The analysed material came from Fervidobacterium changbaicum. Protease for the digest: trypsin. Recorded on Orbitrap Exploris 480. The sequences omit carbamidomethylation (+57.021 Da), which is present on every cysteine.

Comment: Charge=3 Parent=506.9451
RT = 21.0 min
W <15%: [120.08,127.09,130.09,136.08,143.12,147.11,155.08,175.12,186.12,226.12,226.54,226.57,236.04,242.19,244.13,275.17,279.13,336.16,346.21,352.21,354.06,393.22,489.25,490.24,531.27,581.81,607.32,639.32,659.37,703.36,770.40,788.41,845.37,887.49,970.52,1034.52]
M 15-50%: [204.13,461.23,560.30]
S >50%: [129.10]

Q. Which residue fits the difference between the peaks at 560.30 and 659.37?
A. Delta = 99.07; match: valine (V) (residue mass 99.07).

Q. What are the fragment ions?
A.
  129.10 y1-H2O+
  130.09 y1-NH3+
  147.11 y1+
  186.12 y2-H2O+
  204.13 y2+
  242.19 b2+
  244.13 int KD
  275.17 y3+
  346.21 y4+
  461.23 y5+
  560.30 y6+
  581.81 y11++
  639.32 y12++
  659.37 y7+
  770.40 y8-H2O+
  788.41 y8+
  887.49 y9+
  970.52 y10-CH4SO+
  1034.52 y10+

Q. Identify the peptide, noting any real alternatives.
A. {"LKDKM[+15.9949]VEVVDAAGK": 0.99}

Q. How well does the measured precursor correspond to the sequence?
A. The error is +0.8 ppm, given a calculated m/z of 506.9447.